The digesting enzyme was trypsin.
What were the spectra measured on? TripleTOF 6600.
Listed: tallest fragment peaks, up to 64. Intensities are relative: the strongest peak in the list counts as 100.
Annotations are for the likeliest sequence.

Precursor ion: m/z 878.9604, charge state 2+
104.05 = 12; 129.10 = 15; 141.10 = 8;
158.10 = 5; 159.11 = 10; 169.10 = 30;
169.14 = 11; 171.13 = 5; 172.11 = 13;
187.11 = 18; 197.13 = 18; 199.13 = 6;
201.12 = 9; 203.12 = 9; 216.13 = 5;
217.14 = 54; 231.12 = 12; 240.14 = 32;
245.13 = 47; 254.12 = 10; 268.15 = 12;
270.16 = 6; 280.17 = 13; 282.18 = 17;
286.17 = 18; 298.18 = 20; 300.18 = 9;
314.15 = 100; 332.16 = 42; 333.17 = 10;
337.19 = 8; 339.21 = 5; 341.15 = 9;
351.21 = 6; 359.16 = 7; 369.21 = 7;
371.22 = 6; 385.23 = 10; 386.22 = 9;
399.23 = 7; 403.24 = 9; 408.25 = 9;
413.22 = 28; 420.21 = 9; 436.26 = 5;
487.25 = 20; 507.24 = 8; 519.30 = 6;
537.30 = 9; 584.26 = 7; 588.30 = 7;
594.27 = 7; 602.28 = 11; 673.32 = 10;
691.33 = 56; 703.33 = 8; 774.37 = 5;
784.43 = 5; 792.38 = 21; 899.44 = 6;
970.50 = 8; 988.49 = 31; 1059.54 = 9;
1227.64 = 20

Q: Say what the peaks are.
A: 333.17: y3, 420.21: y4, 507.24: y5, 594.27: y6, 691.33: y7, 792.38: y8, 988.49: y10, 1059.54: y11, 1227.64: y13, 245.13: b2, 332.16: b3, 673.32: y7-H2O, 774.37: y8-H2O, 970.50: y10-H2O, 314.15: b3-H2O, 413.22: b4-H2O, 217.14: a2, 159.11: int. SV-CO, 187.11: int. SV, 197.13: int. VP, 201.12: int. LS, 216.13: int. SK, 240.14: int. PAA, 280.17: int. PVT-H2O, 298.18: int. PVT, 337.19: int. PAAP, 339.21: int. VPAA, 359.16: int. PSSS, 369.21: int. APVT, 436.26: int. PAAPV, 487.25: int. PSSSK, 602.28: int. PSSSKD, 104.05: imm M

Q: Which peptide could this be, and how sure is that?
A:
#1 MLSVVPAAPVTPSSSKDA 0.99

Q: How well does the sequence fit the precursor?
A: The mass error is -0.8 ppm, as the calculated m/z is 878.9611.

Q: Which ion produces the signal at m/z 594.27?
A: The peak at m/z 594.27 is assigned to y6, which represents the last 6 residues (SSSKDA), charge 1+.